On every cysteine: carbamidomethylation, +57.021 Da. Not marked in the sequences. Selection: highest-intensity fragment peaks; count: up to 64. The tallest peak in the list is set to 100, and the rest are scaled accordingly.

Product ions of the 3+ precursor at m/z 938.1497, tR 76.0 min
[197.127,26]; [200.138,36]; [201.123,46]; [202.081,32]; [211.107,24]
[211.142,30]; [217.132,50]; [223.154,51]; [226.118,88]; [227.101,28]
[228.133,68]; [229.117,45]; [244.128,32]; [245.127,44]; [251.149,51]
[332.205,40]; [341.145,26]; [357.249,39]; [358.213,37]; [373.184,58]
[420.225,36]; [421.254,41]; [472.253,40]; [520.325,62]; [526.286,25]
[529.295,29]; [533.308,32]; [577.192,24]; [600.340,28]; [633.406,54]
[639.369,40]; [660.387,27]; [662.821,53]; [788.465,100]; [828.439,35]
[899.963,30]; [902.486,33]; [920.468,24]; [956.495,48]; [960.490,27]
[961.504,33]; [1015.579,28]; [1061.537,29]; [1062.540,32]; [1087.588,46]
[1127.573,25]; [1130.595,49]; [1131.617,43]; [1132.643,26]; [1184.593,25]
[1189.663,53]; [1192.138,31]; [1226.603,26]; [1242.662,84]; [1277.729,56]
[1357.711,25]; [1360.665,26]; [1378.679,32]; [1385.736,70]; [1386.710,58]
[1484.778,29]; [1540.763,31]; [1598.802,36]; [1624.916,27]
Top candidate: LNSDPQFVLAQN(+0.98)VGTTHDLLDICLK
Probability: 20%
Other candidates: LNSDPQFVLAQNVGTTHDLLDICLK via the M+1 peak - 20%; LNSDPQFVLAQ(+0.98)NVGTTHDLLDICLK - 15%
Precursor neutral mass: 2811.427 Da
Peak identities, assuming the first: 200.138 -> a2; 211.107 -> b2-17; 228.133 -> b2; 420.225 -> y3; 533.308 -> y4; 899.963 -> y16^2; 956.495 -> y17^2; 1192.138 -> y21^2; 1385.736 -> y12; 1484.778 -> y13

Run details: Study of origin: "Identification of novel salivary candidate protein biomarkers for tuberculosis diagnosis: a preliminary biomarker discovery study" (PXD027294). The sample material stems from Homo sapiens. The sample: material: saliva. Peptides were generated by digestion with trypsin. Instrument used: Q Exactive. Fragmentation used: HCD.